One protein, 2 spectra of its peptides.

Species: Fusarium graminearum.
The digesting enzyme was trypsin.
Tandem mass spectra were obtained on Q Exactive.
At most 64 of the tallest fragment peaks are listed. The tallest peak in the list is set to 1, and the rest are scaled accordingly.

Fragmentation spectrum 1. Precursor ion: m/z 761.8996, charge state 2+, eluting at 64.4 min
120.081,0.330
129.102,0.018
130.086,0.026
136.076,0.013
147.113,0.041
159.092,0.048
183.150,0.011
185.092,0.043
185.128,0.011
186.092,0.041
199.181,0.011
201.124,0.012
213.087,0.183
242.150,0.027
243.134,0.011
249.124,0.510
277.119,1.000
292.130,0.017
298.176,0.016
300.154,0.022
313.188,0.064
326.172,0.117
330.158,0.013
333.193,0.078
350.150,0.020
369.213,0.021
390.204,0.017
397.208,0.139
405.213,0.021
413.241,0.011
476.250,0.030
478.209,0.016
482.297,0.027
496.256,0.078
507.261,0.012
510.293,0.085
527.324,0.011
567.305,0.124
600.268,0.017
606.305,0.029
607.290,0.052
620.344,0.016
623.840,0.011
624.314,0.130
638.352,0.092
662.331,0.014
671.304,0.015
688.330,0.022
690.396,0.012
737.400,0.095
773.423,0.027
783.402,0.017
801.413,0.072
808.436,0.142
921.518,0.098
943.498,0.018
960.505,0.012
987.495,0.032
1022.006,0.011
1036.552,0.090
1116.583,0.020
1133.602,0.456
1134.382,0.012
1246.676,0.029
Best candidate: FEIPDIAIQYWK
Confidence: 99%
Interpreted peaks:
b2	277.119
a2	249.124
y9	1133.602
F immonium	120.081
int PD	213.087
y6	808.436
int PDIA	397.208
y4	624.314
y9^2	567.305
int IPD	326.172
y7	921.518
y5	737.400
int PDIAIQ	638.352
y8	1036.552
int PDIAI	510.293
y3	496.256
y2	333.193
int AIQ	313.188
y4-NH3	607.290
W immonium	159.092
int PD-CO	185.092
y1	147.113
int AIQY	476.250
y10	1246.676
y4-H2O	606.305
int IQ	242.150
y1-NH3	130.086
int DIA	300.154
int IQY	405.213
int YW	350.150
y9-NH3	1116.583
y1-H2O	129.102
int QY	292.130
b3	390.204
int QYW	478.209
Y immonium	136.076
y10^2	623.840
int IA	185.128
int DIAI	413.241
int EI	243.134

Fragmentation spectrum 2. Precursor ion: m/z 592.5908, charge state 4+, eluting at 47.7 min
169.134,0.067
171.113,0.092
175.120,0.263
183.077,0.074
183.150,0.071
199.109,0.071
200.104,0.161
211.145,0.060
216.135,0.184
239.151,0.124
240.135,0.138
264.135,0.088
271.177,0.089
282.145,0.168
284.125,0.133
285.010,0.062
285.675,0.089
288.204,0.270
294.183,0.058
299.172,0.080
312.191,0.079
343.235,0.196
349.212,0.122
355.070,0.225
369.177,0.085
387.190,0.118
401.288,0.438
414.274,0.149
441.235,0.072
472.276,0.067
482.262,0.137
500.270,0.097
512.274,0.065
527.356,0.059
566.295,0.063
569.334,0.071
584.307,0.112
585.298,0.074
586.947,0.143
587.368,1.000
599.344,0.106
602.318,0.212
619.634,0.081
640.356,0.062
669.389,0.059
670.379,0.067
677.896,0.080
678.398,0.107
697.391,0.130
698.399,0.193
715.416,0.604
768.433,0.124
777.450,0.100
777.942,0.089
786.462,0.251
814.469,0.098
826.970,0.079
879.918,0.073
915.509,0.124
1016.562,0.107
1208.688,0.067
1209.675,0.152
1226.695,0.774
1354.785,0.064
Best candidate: SKPTTSIVAQKPLTEAQWLIR
Confidence: 99%
Interpreted peaks:
y4	587.368
y10	1226.695
y3	401.288
y2	288.204
y1	175.120
y6	786.462
b6	602.318
y5-NH3	698.399
b2	216.135
int AQ	200.104
y10-NH3	1209.675
b7-H2O	697.391
y13-H2O^2	768.433
y7	915.509
int PTTS	387.190
b6-H2O	584.307
y11^2 iso1	678.398
y8	1016.562
int PTTSIV	599.344
y13^2	777.450
b8	814.469
y8-NH3^2	500.270
int VA	171.113
y2-NH3	271.177
y4-NH3^2	285.675
y11^2	677.896
int VAQ	299.172
b16^2	826.970
int PLT	312.191
int PLTE	441.235
int PL-CO	183.150
b2-NH3	199.109
y10-H2O	1208.688
int PLTEA	512.274
y11	1354.785
int PL	211.145
y11-NH3^2	669.389
int PLT-H2O	294.183

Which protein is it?
Alternative oxidase (FUG_LOCUS580620, A0A2H3FWF2, Gibberella zeae).

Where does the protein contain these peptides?
SKPTTSIVAQKPLTEAQWLIR (134-154), FEIPDIAIQYWK (276-287).

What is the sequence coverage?
They cover 33 of 353 residues (9%).